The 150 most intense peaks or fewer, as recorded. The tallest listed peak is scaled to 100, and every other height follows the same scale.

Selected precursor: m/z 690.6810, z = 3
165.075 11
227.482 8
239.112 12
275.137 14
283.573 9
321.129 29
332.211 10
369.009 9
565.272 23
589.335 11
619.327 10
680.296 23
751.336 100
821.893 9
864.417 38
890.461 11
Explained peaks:
y4	565.272
y5 +D	680.296
y6 +A	751.336
y7 +I	864.417
Proposed peptide: NPNTIFKDYLIADENFR
Confidence in the match: 90%
Chemical formula: C94H140N24O29
Calculated mass: 2069.0218 Da
Precursor error: -0.3 ppm
Share of listed intensity explained: 57%
Bond coverage: 4 of 16
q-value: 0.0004
Protein: Amidohydrolase (SAMN05444388_10273, A0A1M5IFA1)
Order not fixed by the main ion series: N1-L10, E14-R17

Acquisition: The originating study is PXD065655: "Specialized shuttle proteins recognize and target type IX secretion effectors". The analysed material came from Flavobacterium johnsoniae. Experimental condition: strain: CJ1827 (streptomycin-resistant derivative of ATCC 17061); material: cell lysate; medium: Casitone Yeast Extract (CYE); extract: anti-GFP co-immunoprecipitation after DSSO cross-linking. Protease used: trypsin. Mass spectrometer: Q Exactive Plus. The peak lists were processed by MaxQuant, which moves fragments of known charge to their 1+ m/z.